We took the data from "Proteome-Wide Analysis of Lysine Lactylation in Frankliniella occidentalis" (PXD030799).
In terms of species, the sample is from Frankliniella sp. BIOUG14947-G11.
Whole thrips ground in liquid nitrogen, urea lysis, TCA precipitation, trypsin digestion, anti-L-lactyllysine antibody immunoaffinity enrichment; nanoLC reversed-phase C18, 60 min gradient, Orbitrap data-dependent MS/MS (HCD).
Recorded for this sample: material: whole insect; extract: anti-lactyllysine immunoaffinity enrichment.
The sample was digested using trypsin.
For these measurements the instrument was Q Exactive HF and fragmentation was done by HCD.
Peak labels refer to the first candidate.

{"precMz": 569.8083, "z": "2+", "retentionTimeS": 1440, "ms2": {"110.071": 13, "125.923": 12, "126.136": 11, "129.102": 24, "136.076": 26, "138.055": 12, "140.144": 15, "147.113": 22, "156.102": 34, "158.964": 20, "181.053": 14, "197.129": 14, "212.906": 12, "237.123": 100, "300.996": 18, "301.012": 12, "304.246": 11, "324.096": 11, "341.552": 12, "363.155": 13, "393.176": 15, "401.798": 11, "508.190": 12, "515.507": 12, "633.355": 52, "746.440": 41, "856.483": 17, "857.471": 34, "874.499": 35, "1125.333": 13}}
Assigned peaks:
147.113	y1+ +K
633.355	y5+
746.440	y6+ +L
874.499	y7+ +Q
393.176	b3+ +TYQ
129.102	y1-H2O+
856.483	y7-H2O+
857.471	y7-NH3+
237.123	a2+
136.076	imm Y
Top candidate: TYQLGK[Lactyl]QTK
Chance of being right: 0.85
PTMs: lactylation on K6
Cleavages seen: 4 of 8
Protein match: Digestive cysteine proteinase 1 isoform X1 (LOC113212999, A0A6J1TAC5)
Position in protein: 78-86
Measured neutral mass: 1137.602 Da